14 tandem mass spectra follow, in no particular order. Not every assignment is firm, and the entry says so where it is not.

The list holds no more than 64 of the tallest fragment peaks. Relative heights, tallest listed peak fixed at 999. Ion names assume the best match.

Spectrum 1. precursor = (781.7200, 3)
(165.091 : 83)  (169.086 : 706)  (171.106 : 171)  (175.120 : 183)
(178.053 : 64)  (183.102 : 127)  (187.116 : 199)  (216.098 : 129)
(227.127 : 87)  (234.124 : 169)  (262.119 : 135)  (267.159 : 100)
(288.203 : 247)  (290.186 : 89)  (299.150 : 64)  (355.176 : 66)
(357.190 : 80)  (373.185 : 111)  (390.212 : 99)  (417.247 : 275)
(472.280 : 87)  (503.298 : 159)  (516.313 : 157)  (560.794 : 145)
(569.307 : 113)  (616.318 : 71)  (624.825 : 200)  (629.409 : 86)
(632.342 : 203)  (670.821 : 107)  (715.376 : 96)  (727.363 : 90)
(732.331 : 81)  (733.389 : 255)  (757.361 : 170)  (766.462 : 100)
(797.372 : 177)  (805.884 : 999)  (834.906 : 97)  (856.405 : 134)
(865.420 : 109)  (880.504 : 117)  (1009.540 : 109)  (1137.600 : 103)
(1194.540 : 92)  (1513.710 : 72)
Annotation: 175.120 (y1); 288.203 (y2); 417.247 (y3); 516.313 (y4); 629.409 (y5); 766.462 (y6); 880.504 (y7); 1009.540 (y8); 1137.600 (y9); 569.307 (y9 2+); 1513.710 (y12); 757.361 (y12 2+); 805.884 (y13 2+); 856.405 (y14 2+); 262.119 (b2); 390.212 (b3); 503.298 (b4); 632.342 (b5); 733.389 (b6); 732.331 (b12 2+); 560.794 (y9-NH3 2+); 624.825 (y10-NH3 2+); 797.372 (y13-NH3 2+); 373.185 (b3-NH3); 715.376 (b6-H2O); 234.124 (a2); 472.280 (KIET internal)
Proposed peptide: NFKIETPPC[+47.9847]QQENHLVELR - 85%; something unlisted - 15%
Precursor mass error: +2.4 ppm; Neutral mass: 2342.138 Da

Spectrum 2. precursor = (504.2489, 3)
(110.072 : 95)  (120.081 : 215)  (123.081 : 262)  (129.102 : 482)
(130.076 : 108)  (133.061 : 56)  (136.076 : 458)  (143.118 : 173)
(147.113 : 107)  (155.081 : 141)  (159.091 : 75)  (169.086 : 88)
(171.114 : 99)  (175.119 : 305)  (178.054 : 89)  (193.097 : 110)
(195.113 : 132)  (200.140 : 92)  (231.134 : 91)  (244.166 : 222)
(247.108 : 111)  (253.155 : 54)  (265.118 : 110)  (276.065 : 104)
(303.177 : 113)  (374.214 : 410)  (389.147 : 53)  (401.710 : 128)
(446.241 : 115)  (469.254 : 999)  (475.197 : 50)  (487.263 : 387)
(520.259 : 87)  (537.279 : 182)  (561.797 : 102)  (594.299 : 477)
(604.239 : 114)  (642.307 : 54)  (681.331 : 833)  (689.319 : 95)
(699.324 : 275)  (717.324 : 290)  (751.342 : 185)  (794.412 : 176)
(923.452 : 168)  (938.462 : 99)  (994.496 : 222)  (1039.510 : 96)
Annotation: 175.119 (y1); 303.177 (y2); 374.214 (y3); 537.279 (y4); 594.299 (y5); 681.331 (y6); 794.412 (y7); 923.452 (y8); 994.496 (y9); 561.797 (y10 2+); 699.324 (y12 2+); 389.147 (b3); 717.324 (b6); 520.259 (y4-NH3); 200.140 (KA internal); 276.065 (N[+0.9840]C[+57.0215] internal); 475.197 (N[+0.9840]C[+57.0215]KA internal); 136.076 (Imm-Y)
Proposed peptide: LN[+0.9840]C[+57.0215]KAEISGYAQR - 99%
Precursor mass error: +0.2 ppm; Neutral mass: 1509.725 Da

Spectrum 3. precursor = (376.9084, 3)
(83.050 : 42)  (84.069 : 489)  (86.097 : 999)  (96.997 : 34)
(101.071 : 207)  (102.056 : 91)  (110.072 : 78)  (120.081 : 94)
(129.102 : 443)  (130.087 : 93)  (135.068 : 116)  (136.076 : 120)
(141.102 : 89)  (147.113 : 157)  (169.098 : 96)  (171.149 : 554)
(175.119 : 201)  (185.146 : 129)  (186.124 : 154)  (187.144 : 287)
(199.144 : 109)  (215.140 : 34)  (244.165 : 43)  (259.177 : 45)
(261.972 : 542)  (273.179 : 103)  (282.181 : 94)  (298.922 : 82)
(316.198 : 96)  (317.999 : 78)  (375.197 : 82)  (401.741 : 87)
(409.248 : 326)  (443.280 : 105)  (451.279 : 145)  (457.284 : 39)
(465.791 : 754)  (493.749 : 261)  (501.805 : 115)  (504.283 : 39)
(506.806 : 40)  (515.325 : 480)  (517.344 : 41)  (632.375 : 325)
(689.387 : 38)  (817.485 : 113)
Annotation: 147.113 (y1); 517.344 (y4); 259.177 (y4 2+); 632.375 (y5); 817.485 (y6); 409.248 (y6 2+); 465.791 (y7 2+); 515.325 (y8 2+); 199.144 (b2); 129.102 (y1-H2O); 130.087 (y1-NH3); 506.806 (y8-NH3 2+); 171.149 (a2); 187.144 (TL-CO internal); 215.140 (TL internal); 86.097 (Imm-L/I)
Proposed peptide: VVLK[+57.0215]DTLRK - 75%; something unlisted - 25%
Neutral mass: 1127.703 Da

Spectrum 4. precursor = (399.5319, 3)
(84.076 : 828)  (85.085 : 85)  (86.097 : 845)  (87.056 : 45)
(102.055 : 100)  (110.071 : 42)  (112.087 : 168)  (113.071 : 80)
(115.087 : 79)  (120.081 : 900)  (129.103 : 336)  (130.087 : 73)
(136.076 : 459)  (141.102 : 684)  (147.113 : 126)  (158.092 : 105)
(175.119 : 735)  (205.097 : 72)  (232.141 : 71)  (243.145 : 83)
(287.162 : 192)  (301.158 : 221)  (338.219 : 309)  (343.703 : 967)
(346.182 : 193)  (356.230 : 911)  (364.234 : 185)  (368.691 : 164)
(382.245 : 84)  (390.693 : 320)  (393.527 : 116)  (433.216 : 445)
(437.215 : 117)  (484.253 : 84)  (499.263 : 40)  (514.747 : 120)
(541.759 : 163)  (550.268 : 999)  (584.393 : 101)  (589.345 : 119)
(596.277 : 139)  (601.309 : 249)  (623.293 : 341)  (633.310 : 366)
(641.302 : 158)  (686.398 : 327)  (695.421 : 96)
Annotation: 175.119 (y1); 232.141 (y2); 346.182 (y3); 433.216 (y4); 596.277 (y5); 514.747 (y8 2+); 550.268 (y9 2+); 601.309 (b5); 301.158 (b5 2+); 158.092 (y1-NH3); 541.759 (y9-NH3 2+); 141.102 (a2); 393.527 (p-H2O 3+); 87.056 (Imm-N); 102.055 (Imm-E); 112.087 (Imm-R-NH3); 120.081 (Imm-F); 136.076 (Imm-Y)
Proposed peptide: PARFEYSNGR - 99%
Precursor mass error: +0.4 ppm; Neutral mass: 1195.574 Da

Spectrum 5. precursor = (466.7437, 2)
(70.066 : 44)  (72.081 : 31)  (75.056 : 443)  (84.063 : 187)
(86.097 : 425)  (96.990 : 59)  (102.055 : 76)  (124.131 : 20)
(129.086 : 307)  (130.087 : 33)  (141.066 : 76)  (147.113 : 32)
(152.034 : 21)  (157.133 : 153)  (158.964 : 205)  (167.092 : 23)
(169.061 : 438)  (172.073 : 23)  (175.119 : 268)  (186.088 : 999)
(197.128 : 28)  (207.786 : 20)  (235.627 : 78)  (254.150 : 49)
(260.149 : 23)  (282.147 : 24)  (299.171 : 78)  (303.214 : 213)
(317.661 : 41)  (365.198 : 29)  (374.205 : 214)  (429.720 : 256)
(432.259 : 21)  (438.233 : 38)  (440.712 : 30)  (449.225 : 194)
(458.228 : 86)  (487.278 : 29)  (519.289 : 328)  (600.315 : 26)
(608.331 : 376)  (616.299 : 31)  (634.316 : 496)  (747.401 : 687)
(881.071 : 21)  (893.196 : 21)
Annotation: 175.119 (y1); 303.214 (y2); 432.259 (y3); 519.289 (y4); 260.149 (y4 2+); 634.316 (y5); 317.661 (y5 2+); 747.401 (y6); 374.205 (y6 2+); 438.233 (y7 2+); 186.088 (b2); 299.171 (b3); 616.299 (y5-H2O); 365.198 (y6-H2O 2+); 429.720 (y7-NH3 2+); 169.061 (b2-NH3); 282.147 (b3-NH3); 458.228 (p-NH3 2+); 86.097 (Imm-L/I); 102.055 (Imm-E)
Proposed peptide: GQLDSEKR - 99%
Precursor mass error: +0.6 ppm; Neutral mass: 931.473 Da; Specificity: one end was not made by the enzyme

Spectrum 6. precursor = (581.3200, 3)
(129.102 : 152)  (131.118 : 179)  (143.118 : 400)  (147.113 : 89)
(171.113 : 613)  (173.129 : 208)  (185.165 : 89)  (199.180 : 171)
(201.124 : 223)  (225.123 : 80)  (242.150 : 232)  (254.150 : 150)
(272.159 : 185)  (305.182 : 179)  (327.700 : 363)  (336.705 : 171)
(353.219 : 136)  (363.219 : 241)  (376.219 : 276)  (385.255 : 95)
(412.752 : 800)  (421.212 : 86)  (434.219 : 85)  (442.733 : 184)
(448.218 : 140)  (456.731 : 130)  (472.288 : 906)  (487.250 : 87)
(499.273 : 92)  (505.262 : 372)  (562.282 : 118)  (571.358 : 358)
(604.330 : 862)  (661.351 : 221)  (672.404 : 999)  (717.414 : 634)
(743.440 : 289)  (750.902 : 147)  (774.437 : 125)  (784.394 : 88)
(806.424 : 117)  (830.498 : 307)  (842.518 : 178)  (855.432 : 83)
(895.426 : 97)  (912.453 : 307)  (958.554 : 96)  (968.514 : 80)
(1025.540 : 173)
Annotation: 147.113 (y1); 305.182 (y3); 376.219 (y4); 505.262 (y5); 604.330 (y6); 717.414 (y7); 830.498 (y8); 958.554 (y10); 750.902 (y14 2+); 242.150 (b2); 784.394 (b6); 421.212 (b7 2+); 912.453 (b8); 456.731 (b8 2+); 1025.540 (b9); 129.102 (y1-H2O); 201.124 (y2-NH3); 487.250 (y5-H2O); 806.424 (y15-NH3 2+); 225.123 (b2-NH3); 895.426 (b8-NH3); 448.218 (b8-NH3 2+)
Proposed peptide: LQNK[+57.0215]DQGALIVEASAK - 60%; LQNKD[+57.0215]QGALIVEASAK - 10%; something unlisted - 30%
The doubt is over which residue is modified.
Neutral mass: 1740.938 Da

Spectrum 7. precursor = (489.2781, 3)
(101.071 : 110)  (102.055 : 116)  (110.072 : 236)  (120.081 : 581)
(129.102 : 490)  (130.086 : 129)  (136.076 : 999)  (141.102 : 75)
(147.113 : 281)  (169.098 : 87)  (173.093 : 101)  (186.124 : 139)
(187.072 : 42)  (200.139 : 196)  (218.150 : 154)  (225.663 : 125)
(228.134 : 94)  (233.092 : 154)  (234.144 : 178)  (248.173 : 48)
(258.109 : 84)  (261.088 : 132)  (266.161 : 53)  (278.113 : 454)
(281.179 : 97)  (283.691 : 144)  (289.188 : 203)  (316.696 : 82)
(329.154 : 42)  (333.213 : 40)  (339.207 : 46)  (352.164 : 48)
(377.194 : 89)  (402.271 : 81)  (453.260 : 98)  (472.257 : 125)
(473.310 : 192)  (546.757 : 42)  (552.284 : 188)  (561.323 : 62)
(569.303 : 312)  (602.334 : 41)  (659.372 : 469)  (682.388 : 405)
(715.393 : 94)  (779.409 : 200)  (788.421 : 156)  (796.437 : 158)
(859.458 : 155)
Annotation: 147.113 (y1); 218.150 (y2); 289.188 (y3); 402.271 (y4); 473.310 (y5); 659.372 (y7); 788.421 (y8); 859.458 (y9); 266.161 (b2); 339.207 (b6 2+); 129.102 (y1-H2O); 130.086 (y1-NH3); 200.139 (y2-H2O); 258.109 (AEG internal); 101.071 (Imm-Q); 102.055 (Imm-E); 110.072 (Imm-H)
Proposed peptide: HKIVQAEGEALAAK as its M+1 isotope - 99%
Neutral mass: 1464.812 Da (M+1 peak)

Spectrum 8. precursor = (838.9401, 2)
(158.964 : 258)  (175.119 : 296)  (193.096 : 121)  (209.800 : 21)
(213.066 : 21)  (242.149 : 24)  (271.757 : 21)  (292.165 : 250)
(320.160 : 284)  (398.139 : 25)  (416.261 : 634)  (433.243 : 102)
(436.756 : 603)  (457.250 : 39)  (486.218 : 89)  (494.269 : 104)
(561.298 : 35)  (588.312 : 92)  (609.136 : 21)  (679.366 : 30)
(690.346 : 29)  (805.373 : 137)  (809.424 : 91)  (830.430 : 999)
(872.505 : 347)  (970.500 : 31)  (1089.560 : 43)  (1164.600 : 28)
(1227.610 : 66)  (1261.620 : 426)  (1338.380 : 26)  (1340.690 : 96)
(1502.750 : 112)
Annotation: 175.119 (y1); 416.261 (y3); 588.312 (y5); 872.505 (y7); 436.756 (y7 2+); 494.269 (y8 2+); 679.366 (y11 2+); 320.160 (b2); 433.243 (b3); 561.298 (b4); 690.346 (b5); 805.373 (b6); 1089.560 (b8); 1261.620 (b10); 1502.750 (b12); 970.500 (y8-NH3); 1227.610 (y10-NH3); 1340.690 (y11-NH3); 193.096 (a1); 292.165 (a2); 830.430 (p-NH3 2+); 242.149 (IQ internal); 457.250 (DKRG internal); 486.218 (IQED internal)
Proposed peptide: [+57.0215]-YVIQEDKRGDQIR - 70%; something unlisted - 30%
Neutral mass: 1675.866 Da

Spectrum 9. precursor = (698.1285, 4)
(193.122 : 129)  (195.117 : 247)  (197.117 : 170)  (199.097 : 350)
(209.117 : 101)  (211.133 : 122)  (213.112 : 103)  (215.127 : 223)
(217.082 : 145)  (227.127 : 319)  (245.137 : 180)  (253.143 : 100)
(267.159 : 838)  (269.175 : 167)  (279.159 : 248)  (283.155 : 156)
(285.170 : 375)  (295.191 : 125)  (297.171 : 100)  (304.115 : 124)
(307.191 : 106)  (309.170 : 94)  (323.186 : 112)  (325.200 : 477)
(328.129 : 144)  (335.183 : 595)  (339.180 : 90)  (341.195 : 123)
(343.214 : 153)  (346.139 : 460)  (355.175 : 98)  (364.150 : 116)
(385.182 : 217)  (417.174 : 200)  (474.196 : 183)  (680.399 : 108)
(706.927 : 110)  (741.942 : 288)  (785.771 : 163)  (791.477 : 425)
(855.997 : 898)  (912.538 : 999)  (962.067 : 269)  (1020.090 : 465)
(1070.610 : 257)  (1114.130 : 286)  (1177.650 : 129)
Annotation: 741.942 (y13 2+); 791.477 (y14 2+); 855.997 (y15 2+); 912.538 (y16 2+); 962.067 (y17 2+); 1177.650 (y22 2+); 217.082 (b2); 364.150 (b3); 346.139 (b3-H2O); 417.174 (b4-H2O); 474.196 (b5-H2O); 304.115 (STD internal)
Proposed peptide: ESFAGASTDVLEVALRAEGLQEVIRK as its M+1 isotope - 90%
Neutral mass: 2788.485 Da (M+1 peak)

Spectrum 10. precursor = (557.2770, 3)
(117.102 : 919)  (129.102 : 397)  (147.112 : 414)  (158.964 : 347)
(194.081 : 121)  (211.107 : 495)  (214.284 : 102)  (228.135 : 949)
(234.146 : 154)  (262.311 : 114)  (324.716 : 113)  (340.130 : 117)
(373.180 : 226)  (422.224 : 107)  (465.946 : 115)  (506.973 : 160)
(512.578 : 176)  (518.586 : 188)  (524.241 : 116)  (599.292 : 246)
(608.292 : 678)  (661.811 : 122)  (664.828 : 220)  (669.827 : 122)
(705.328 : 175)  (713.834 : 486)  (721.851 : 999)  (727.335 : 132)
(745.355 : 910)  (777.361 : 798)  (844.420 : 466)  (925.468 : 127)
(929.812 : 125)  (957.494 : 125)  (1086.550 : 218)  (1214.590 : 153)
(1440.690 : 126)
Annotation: 147.112 (y1); 234.146 (y2); 422.224 (y4); 608.292 (y6); 745.355 (y7); 373.180 (y7 2+); 844.420 (y8); 957.494 (y9); 1086.550 (y10); 1214.590 (y11); 664.828 (y12 2+); 721.851 (y13 2+); 228.135 (b2); 925.468 (b8); 129.102 (y1-H2O); 727.335 (y7-H2O); 599.292 (y11-NH3 2+); 777.361 (y14-NH3 2+); 211.107 (b2-NH3)
Proposed peptide: VQNNQELVHGESTSK - 99%
Precursor mass error: +1.5 ppm; Neutral mass: 1668.809 Da; Specificity: one end was not made by the enzyme

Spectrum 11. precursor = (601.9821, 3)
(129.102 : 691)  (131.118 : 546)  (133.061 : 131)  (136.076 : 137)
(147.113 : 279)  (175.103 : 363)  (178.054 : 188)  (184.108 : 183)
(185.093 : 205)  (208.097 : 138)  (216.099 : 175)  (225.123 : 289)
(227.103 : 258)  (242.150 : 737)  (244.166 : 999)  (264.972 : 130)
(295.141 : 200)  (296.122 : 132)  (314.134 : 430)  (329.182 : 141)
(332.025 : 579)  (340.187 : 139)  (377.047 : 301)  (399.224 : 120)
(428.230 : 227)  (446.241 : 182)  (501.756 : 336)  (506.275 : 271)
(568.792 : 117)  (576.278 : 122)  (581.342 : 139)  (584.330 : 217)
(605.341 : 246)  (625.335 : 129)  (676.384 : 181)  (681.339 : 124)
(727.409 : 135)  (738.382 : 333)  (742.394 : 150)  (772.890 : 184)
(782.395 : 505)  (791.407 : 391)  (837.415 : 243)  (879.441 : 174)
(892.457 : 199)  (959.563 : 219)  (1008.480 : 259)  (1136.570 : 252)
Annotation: 147.113 (y1); 244.166 (y2); 446.241 (y3); 879.441 (y7); 1008.480 (y8); 1136.570 (y9); 568.792 (y9 2+); 625.335 (y10 2+); 738.382 (y12 2+); 242.150 (b2); 329.182 (b3); 129.102 (y1-H2O); 428.230 (y3-H2O); 681.339 (y11-NH3 2+); 772.890 (y13-H2O 2+); 837.415 (y14-NH3 2+); 225.123 (b2-NH3); 296.122 (SPE-H2O internal); 314.134 (SPE internal); 340.187 (PEI internal); 136.076 (Imm-Y)
Proposed peptide: IQSPEIKEYNGVW[+15.9949]PK - 35%; IQSPELKEYNGVW[+15.9949]PK - 35%; something unlisted - 30%
Leucine and isoleucine cannot be told apart here.
Neutral mass: 1802.924 Da

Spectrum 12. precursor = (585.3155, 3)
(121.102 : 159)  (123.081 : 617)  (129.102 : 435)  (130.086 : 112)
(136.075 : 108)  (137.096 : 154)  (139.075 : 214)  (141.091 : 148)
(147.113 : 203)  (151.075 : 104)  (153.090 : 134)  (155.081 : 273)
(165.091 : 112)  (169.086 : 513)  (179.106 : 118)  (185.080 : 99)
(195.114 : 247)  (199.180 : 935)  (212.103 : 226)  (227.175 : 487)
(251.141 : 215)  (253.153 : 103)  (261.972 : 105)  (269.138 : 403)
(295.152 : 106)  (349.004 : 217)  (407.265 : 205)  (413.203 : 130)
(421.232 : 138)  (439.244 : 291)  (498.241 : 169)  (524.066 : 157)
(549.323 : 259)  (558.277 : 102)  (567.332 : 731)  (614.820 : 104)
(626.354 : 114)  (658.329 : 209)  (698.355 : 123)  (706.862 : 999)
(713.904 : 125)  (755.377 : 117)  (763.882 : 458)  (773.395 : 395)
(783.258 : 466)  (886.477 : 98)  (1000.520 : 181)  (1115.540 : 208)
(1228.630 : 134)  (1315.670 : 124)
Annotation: 147.113 (y1); 773.395 (y6); 886.477 (y7); 1000.520 (y8); 1115.540 (y9); 558.277 (y9 2+); 1228.630 (y10); 614.820 (y10 2+); 1315.670 (y11); 658.329 (y11 2+); 706.862 (y12 2+); 763.882 (y13 2+); 227.175 (b2); 129.102 (y1-H2O); 130.086 (y1-NH3); 698.355 (y5-H2O); 755.377 (y6-H2O); 199.180 (a2); 212.103 (NP internal); 413.203 (PSLD internal); 136.075 (Imm-Y)
Proposed peptide: ILNPSLDNLGYRYSK as its M+1 isotope - 99%
Neutral mass: 1752.925 Da (M+1 peak)

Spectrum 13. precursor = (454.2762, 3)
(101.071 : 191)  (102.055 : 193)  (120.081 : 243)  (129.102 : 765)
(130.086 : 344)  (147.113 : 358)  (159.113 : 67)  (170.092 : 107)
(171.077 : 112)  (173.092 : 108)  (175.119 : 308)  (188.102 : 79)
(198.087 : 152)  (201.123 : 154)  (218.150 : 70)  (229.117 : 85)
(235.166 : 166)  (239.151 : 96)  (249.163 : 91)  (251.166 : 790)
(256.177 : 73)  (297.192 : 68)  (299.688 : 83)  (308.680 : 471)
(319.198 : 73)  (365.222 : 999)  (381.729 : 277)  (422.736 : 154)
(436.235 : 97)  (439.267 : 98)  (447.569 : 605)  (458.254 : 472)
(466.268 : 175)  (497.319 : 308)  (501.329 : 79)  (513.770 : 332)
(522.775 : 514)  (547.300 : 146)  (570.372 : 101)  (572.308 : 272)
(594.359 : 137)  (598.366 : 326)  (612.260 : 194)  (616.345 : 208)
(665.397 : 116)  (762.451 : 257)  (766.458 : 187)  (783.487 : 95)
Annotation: 147.113 (y1); 218.150 (y2); 319.198 (y3); 466.268 (y4); 594.359 (y5); 665.397 (y6); 762.451 (y7); 381.729 (y7 2+); 256.177 (b2); 497.319 (b4); 249.163 (b4 2+); 598.366 (b5); 299.688 (b5 2+); 766.458 (b7); 129.102 (y1-H2O); 130.086 (y1-NH3); 201.123 (y2-NH3); 239.151 (b2-NH3); 120.081 (b2-NH3 2+); 439.267 (b8-NH3 2+); 570.372 (a5); 297.192 (PAK internal); 616.345 (PAKFTA internal); 101.071 (Imm-Q)
Proposed peptide: VRIQTPAKFTAK as its M+1 isotope - 99%
Neutral mass: 1359.807 Da (M+1 peak)

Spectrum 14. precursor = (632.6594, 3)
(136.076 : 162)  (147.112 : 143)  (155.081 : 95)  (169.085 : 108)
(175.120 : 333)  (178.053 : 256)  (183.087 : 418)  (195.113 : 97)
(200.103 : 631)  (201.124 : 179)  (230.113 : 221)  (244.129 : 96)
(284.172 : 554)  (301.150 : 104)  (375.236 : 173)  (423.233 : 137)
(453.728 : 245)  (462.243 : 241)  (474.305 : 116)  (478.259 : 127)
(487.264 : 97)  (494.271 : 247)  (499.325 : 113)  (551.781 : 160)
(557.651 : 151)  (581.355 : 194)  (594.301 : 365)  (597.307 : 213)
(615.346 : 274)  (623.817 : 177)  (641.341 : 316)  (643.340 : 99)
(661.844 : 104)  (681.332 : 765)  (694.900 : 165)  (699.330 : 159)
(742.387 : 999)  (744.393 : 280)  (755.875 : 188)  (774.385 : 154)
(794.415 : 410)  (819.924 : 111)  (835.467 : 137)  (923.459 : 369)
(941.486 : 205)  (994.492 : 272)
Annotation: 175.120 (y1); 594.301 (y5); 681.332 (y6); 794.415 (y7); 923.459 (y8); 994.492 (y9); 699.330 (y12 2+); 755.875 (y13 2+); 819.924 (y14 2+); 499.325 (b5); 774.385 (b7); 487.264 (b9 2+); 551.781 (b10 2+); 453.728 (y8-NH3 2+); 478.259 (b9-H2O 2+); 136.076 (Imm-Y)
Proposed peptide: SGIKLN[+0.9840]C[+57.0215]KAEISGYAQR - 99%
Precursor mass error: -0.4 ppm; Neutral mass: 1894.956 Da

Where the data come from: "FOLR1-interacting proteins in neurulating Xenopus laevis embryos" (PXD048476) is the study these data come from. Derived from Xenopus laevis. The enzyme used for digestion was trypsin. MS/MS acquired on Q Exactive.